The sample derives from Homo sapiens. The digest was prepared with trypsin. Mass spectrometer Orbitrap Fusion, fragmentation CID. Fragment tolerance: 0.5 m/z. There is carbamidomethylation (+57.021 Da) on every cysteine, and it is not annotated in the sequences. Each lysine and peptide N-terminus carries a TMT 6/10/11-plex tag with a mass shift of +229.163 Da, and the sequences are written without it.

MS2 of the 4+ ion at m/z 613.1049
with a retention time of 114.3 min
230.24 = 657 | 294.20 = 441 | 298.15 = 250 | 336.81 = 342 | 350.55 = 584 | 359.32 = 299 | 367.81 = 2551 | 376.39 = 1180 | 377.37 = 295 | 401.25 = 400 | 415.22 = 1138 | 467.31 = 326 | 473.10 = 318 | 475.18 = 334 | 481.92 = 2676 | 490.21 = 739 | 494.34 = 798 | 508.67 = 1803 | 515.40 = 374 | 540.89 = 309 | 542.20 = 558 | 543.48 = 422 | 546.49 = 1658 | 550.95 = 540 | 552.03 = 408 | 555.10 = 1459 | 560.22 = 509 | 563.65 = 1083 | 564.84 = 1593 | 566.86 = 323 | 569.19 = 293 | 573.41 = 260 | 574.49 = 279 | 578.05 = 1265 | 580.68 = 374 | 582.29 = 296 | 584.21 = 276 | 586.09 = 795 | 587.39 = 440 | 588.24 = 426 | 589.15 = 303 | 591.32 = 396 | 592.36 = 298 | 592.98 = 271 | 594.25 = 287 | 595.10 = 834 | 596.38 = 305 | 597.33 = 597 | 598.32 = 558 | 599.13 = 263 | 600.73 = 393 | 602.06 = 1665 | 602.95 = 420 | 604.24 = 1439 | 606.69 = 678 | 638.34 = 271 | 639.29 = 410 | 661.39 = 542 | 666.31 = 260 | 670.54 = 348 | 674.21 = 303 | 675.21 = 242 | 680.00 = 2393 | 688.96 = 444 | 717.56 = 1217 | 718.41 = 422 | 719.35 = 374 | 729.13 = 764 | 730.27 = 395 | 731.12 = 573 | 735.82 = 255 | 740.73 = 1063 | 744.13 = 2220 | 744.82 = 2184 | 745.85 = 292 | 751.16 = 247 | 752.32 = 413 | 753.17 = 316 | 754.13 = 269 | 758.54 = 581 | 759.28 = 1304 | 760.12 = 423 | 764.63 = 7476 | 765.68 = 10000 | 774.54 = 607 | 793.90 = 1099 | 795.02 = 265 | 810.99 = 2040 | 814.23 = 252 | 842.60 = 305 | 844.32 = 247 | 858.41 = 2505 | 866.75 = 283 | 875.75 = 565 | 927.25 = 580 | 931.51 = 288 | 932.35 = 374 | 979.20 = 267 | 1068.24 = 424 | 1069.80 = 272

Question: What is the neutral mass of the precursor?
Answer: Computed: 2448.390 Da. Method: (m/z − 1.00728) × 4.

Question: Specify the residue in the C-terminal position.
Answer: Arginine, i.e. R.

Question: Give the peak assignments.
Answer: 367.81: y4++ | 481.92: y6++ | 546.49: y7++ | 810.99: y12++ | 587.39: b1 | 415.22: b3++ | 508.67: b5++ | 564.84: b6++ | 680.00: b8++ | 744.82: b9++ | 793.90: b10++ | 858.41: b11++ | 759.28: b14+++ | 602.06: y8-H2O++ | 717.56: y4-NH3 or y10++

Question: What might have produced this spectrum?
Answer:
1) KLEGELTEEVEMAKR | 99%

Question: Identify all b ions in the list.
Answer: b1, b3, b5, b6, b8, b9, b10, b11 and b14.